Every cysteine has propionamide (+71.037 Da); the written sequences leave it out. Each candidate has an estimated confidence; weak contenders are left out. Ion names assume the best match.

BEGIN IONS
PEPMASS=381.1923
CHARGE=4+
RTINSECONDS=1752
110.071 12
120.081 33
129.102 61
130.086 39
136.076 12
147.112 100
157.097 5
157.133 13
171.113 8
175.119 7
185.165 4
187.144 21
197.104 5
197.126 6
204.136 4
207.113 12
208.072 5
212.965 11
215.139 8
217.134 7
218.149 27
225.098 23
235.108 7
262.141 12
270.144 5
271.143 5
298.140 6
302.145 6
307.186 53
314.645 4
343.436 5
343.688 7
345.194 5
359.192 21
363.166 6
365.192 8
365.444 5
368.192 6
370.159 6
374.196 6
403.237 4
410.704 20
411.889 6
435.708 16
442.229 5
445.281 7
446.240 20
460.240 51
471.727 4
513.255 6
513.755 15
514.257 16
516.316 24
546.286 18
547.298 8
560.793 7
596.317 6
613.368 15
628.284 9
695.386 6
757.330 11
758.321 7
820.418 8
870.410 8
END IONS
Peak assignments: 147.11 [y1+], 129.10 [y1-H2O+], 460.24 [b9++], 130.09 [y1-NH3+], 225.10 [b2+], 359.19 [y3+], 410.70 [b8++], 110.07 [immonium H], 262.14 [y2+], 365.19 [precursor-CH4SO++++], 820.42 [b8+], 302.15 [y5++], 365.44 [precursor-CH4SO++++ isotope], 270.14 [y5-CH4SO++], 197.10 [a2+], 442.23 [y4-CH4SO+]
Peptide candidates:
1. SHLGRPDGVPM[Oxidation]PDK, strong
Modifications: oxidation on M11
Molecular formula: C64H104N20O21S
Monoisotopic mass: 1520.7406 Da
Explained intensity: 43%
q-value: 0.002
Termini: one end was not made by the enzyme
Stretches of unproven order: S1-H2, L3-G8, P10-M11

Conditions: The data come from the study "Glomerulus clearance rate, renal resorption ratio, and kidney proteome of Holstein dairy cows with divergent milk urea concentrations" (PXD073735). Sample: Bos taurus. Sample conditions: strain: German Holstein; material: kidney cortex and medulla; medium: total mixed ration, 15% crude protein. Proteins were subjected to digestion with trypsin. The instrument in this experiment was Q Exactive HF.